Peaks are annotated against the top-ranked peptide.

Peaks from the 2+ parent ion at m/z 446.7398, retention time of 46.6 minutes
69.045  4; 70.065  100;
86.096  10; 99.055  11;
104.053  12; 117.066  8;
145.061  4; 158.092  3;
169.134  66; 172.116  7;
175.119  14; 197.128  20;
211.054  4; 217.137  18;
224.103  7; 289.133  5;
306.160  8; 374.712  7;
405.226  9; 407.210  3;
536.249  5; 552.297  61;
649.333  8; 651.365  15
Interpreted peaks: y_1 +R = 175.119; y_2 +M = 306.160; y_3 +V = 405.226; y_4 +F = 552.297; y_5 +V = 651.365; y_6²⁺ +P = 374.712; b_2 +GS = 145.061; y_1-NH3 = 158.092; y_2-NH3 = 289.133; b_3-H2O = 224.103; a_2 = 117.066; internal PV-CO = 169.134; internal PV = 197.128; Imm-P = 70.065; Imm-M = 104.053
Peptide: GSPVFVMR
Confidence: near certain, 99%
Modified residues: none; Chemical formula: C40H65N11O10S; Monoisotopic mass: 891.4637 Da; Precursor mass error: +1.6 ppm; Intensity explained: 83%; Protein: Acetyl-coA carboxylase (BN1205_071180, V4YZX5); Organism: Toxoplasma gondii; Precursor neutral mass: 891.465 Da; Order not shown by the fragments: G1-S2

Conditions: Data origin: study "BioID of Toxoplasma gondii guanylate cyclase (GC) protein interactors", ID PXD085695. Biological source: Toxoplasma gondii RH. Sample details: strain: RH; material: tachyzoites (purified from human foreskin fibroblasts); treatment: biotin 160 µM; time: 18 h; medium: D10 medium on human foreskin fibroblasts; extract: streptavidin pull-down of biotinylated proteins, on-bead trypsin digest. The proteins had been digested by trypsin. Data were collected on Q Exactive.